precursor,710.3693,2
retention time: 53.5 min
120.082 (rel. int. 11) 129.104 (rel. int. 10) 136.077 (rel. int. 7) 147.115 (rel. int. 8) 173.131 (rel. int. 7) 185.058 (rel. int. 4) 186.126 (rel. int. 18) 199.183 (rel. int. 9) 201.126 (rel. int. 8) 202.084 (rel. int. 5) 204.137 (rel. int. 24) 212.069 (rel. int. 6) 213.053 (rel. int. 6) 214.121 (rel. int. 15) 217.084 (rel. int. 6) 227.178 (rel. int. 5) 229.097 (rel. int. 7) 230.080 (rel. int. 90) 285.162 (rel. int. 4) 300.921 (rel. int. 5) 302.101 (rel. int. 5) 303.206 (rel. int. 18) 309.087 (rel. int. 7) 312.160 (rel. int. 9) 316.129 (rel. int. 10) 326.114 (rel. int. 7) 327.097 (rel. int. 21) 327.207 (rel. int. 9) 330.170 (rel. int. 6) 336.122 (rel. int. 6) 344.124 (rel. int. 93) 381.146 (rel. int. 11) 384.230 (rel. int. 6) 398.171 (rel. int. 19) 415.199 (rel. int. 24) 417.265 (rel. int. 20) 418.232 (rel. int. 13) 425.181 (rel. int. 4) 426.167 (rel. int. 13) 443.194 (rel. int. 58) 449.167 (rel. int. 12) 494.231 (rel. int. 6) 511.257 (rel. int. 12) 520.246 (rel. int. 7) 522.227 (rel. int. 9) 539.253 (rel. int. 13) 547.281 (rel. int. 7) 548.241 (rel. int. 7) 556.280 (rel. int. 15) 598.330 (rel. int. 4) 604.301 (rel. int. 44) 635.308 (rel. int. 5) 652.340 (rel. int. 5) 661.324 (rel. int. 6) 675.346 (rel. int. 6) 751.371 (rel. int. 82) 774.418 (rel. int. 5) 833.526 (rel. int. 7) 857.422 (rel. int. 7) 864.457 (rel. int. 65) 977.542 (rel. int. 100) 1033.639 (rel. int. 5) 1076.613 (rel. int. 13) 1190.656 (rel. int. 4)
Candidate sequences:
  DNNVLIFGEDVGK, probability 99%
Mods: none | Formula: C62H98N16O22 | Mass error: +14.0 ppm | Cleavages seen: 11 of 12 | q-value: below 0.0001 | Precursor neutral mass: 1418.724 Da
Peak identities:
120.082 (rel. int. 11)(Imm-F) 129.104 (rel. int. 10)(y1-H2O) 136.077 (rel. int. 7)(?) 147.115 (rel. int. 8)(y1) 173.131 (rel. int. 7)(?) 185.058 (rel. int. 4)(?) 186.126 (rel. int. 18)(y2-H2O) 199.183 (rel. int. 9)(LI-CO internal) 201.126 (rel. int. 8)(?) 202.084 (rel. int. 5)(a2) 204.137 (rel. int. 24)(y2) 212.069 (rel. int. 6)(b2-H2O) 213.053 (rel. int. 6)(b2-NH3) 214.121 (rel. int. 15)(NV internal) 217.084 (rel. int. 6)(?) 227.178 (rel. int. 5)(LI internal) 229.097 (rel. int. 7)(NN internal) 230.080 (rel. int. 90)(b2) 285.162 (rel. int. 4)(?) 300.921 (rel. int. 5)(?) 302.101 (rel. int. 5)(GED internal) 303.206 (rel. int. 18)(y3) 309.087 (rel. int. 7)(?) 312.160 (rel. int. 9)(?) 316.129 (rel. int. 10)(a3) 326.114 (rel. int. 7)(b3-H2O) 327.097 (rel. int. 21)(b3-NH3) 327.207 (rel. int. 9)(NVL internal) 330.170 (rel. int. 6)(?) 336.122 (rel. int. 6)(?) 344.124 (rel. int. 93)(b3) 381.146 (rel. int. 11)(?) 384.230 (rel. int. 6)(?) 398.171 (rel. int. 19)(?) 415.199 (rel. int. 24)(a4) 417.265 (rel. int. 20)(?) 418.232 (rel. int. 13)(y4) 425.181 (rel. int. 4)(b4-H2O) 426.167 (rel. int. 13)(b4-NH3) 443.194 (rel. int. 58)(b4) 449.167 (rel. int. 12)(?) 494.231 (rel. int. 6)(?) 511.257 (rel. int. 12)(?) 520.246 (rel. int. 7)(?) 522.227 (rel. int. 9)(?) 539.253 (rel. int. 13)(b5-NH3) 547.281 (rel. int. 7)(y5) 548.241 (rel. int. 7)(?) 556.280 (rel. int. 15)(b5) 598.330 (rel. int. 4)(?) 604.301 (rel. int. 44)(y6) 635.308 (rel. int. 5)(?) 652.340 (rel. int. 5)(b6-NH3) 661.324 (rel. int. 6)(?) 675.346 (rel. int. 6)(?) 751.371 (rel. int. 82)(y7) 774.418 (rel. int. 5)(?) 833.526 (rel. int. 7)(?) 857.422 (rel. int. 7)(?) 864.457 (rel. int. 65)(y8) 977.542 (rel. int. 100)(y9) 1033.639 (rel. int. 5)(?) 1076.613 (rel. int. 13)(y10) 1190.656 (rel. int. 4)(y11)

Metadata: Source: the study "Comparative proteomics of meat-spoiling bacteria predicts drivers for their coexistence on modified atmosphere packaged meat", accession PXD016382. Sample details: material: bacterial cells; medium: meat simulation medium; time: exponential growth phase. Digestion was done with trypsin. Spectra were acquired by HCD fragmentation; the instrument was Q Exactive HF-X.